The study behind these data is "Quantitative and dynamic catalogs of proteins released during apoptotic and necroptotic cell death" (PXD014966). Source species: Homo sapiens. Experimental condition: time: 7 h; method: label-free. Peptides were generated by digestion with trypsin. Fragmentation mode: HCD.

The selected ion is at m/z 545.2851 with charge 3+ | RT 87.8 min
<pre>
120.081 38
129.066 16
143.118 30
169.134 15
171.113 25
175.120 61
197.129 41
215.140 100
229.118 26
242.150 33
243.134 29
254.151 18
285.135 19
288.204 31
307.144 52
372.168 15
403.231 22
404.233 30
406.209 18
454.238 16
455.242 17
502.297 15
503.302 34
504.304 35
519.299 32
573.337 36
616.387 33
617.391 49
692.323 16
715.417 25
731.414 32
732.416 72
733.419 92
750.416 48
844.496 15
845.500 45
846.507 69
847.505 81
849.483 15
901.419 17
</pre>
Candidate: EGISFHFTPVLVC(cam)K 90%
PTMs: carbamidomethylation on C13; Chemical formula: C76H116N18O20S; Monoisotopic mass: 1632.8334 Da; Intensity explained: 13%; Bond coverage: 4 of 13; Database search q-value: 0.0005; Species: Homo sapiens; Measured neutral mass: 1632.833 Da; Order taken from the database: E1-T8, P9-V10, C13-K14
Interpreted peaks: y2 (307.144); y3 (406.209); y4 (519.299); y6 (715.417); b8-H2O (901.419); imm F (120.081)
Apparently also in the isolation window: GLAVFISDIR (2+, m/z 545.82): b2 (171.113); y1 (175.120); b3 (242.150); y2 (288.204); y3 (403.231); y6 (750.416); y7 (849.483)